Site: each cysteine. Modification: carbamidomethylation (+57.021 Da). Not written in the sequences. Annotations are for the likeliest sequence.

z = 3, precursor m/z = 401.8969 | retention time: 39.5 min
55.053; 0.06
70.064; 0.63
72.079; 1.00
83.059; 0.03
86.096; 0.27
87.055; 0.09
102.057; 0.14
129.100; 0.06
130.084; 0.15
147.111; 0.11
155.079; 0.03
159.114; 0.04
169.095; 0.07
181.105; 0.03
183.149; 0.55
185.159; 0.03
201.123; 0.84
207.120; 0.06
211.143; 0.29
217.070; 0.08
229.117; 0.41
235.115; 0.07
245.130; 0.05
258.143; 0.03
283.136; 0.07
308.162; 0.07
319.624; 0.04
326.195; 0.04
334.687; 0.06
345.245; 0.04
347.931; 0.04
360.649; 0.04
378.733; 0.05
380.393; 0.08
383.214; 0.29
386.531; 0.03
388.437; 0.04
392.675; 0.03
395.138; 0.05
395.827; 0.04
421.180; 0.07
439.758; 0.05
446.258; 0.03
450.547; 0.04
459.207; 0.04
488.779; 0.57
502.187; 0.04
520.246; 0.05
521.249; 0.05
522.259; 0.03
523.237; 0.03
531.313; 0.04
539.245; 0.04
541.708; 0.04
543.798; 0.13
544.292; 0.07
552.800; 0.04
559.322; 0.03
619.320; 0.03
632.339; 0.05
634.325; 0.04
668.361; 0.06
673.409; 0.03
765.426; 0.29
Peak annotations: 147.11 -> y1; 345.25 -> y3; 531.31 -> y5; 668.36 -> y6; 334.69 -> y6(2+); 765.43 -> y7; 383.21 -> y7(2+); 439.76 -> y8(2+); 552.80 -> y10(2+); 229.12 -> b2; 129.10 -> y1-H2O; 130.08 -> y1-NH3; 543.80 -> y10-H2O(2+); 544.29 -> y10-NH3(2+); 308.16 -> b3-H2O; 201.12 -> a2; 183.15 -> internal PL-CO; 211.14 -> internal PL; 235.12 -> internal PH; 421.18 -> internal PHAD; 520.25 -> internal PHADV; 619.32 -> internal PHADVV; 70.06 -> P immonium; 72.08 -> V immonium; 86.10 -> L/I immonium
Ranked matches:
#1 VEPLPHADVVK | very high, 99%
Modified residues: none | Molecular formula: C55H90N14O16 | Error: +2.4 ppm | Share of listed intensity explained: 71% | Bonds covered: 8 of 10

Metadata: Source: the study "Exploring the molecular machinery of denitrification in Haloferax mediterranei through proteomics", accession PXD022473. Species: Haloferax mediterranei ATCC 33500. Sample details: strain: R-4 (ATCC 33500); material: membrane fraction (detergent micelles); genotype: wild type; treatment: anaerobic with 50 mM nitrate (denitrifying); time: 6 days anaerobic incubation; medium: 20% salt water with 0.5% yeast extract; extract: Triton X-100 solubilised membrane proteins; method: reversed-phase peptide LC, positive ESI QTOF, Auto MS/MS. The sample was digested using trypsin. Fragmentation mode: CID.